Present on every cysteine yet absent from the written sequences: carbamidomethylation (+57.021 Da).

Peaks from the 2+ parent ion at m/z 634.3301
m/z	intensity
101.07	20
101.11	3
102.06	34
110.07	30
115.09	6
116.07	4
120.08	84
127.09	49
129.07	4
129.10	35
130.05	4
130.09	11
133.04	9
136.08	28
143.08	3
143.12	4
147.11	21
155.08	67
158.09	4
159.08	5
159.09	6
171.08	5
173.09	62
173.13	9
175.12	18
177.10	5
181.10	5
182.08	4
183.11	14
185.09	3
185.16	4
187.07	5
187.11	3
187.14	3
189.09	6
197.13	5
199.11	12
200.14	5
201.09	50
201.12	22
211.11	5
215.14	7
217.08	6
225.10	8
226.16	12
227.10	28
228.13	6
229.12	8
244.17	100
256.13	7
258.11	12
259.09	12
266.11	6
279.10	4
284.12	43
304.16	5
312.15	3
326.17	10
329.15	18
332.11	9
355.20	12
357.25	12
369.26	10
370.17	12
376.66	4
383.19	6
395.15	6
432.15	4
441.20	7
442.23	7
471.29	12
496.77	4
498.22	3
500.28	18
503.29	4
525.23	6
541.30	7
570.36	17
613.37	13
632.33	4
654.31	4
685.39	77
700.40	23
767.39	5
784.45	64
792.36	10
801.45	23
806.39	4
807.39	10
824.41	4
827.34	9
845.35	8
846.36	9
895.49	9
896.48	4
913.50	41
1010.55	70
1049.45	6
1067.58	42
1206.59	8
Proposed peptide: AEGPEVDVNLPK
How sure: secure, 99%
Modifications: none | Calculated mass: 1266.6456 Da | Precursor error: +0.1 ppm | Taxon: Mus musculus
Assigned peaks: 147.11 = y1; 244.17 = y2; 357.25 = y3; 471.29 = y4; 570.36 = y5; 685.39 = y6; 784.45 = y7; 913.50 = y8; 1010.55 = y9; 1067.58 = y10; 201.09 = b2; 258.11 = b3; 129.10 = y1-H2O; 130.09 = y1-NH3; 226.16 = y2-H2O; 895.49 = y8-H2O; 896.48 = y8-NH3; 496.77 = y9-H2O^2; 173.09 = a2; 266.11 = int(EGP-H2O); 284.12 = int(EGP); 326.17 = int(PEV); 329.15 = int(DVN); 383.19 = int(GPEV); 441.20 = int(PEVD); 442.23 = int(DVNL); 654.31 = int(PEVDVN); 101.11 = imm. K; 102.06 = imm. E

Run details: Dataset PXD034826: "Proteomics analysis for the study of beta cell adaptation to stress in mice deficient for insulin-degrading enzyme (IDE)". The sample was prepared from Mus musculus. Recorded for this sample: strain: NOD; material: pancreatic islets. Enzymatic digestion was performed using trypsin. For these measurements the instrument was timsTOF. The software merged each recognised isotope cluster into one peak at charge 1.